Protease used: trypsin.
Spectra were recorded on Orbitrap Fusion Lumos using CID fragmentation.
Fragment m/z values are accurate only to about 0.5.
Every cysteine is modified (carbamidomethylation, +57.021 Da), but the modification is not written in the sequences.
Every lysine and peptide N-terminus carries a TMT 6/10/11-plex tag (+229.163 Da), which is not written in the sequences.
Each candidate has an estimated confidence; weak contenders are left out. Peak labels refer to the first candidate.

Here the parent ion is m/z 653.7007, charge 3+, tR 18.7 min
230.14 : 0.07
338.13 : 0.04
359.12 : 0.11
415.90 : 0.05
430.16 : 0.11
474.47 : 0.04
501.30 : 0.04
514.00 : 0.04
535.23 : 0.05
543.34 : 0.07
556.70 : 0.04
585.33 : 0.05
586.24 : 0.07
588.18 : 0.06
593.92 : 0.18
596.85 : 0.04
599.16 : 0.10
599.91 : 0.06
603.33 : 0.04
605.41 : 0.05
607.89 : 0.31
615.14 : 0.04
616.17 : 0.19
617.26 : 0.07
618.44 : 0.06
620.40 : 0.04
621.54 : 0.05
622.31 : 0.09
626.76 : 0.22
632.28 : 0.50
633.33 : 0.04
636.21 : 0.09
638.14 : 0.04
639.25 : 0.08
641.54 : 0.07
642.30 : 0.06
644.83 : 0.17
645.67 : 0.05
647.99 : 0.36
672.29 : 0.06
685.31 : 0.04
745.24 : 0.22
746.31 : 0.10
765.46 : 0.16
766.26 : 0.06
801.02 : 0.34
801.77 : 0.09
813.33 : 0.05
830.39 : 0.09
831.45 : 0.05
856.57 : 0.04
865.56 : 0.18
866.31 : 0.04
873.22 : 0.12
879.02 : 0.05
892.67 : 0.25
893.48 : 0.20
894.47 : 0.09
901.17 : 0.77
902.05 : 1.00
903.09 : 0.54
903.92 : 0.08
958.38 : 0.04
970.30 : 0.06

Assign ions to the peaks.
{"603.33": "y3 +AKR", "830.39": "y6 +GAV", "415.90": "y6(2+)", "607.89": "y9(2+) +QQQ", "672.29": "y10(2+) +E", "765.46": "y11(2+) +W", "801.02": "y12(2+) +A", "359.12": "b1 +E", "430.16": "b2 +A", "616.17": "b3 +W", "745.24": "b4 +E", "873.22": "b5 +Q", "501.30": "b6(2+) +Q", "593.92": "b8(2+) +QG", "892.67": "b12(2+)", "586.24": "y3-NH3", "685.31": "y4-NH3", "588.18": "a3", "617.26": "b3 iso1", "746.31": "b4 iso1", "831.45": "y6 iso1"}

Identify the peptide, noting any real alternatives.
EAWEQQQGAVAKR, confident

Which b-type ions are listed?
b1, b2, b3, b4, b5, b6, b8 and b12.

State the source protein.
Nucleolar protein 9 (NOP9, Q86U38), residues 614 to 626.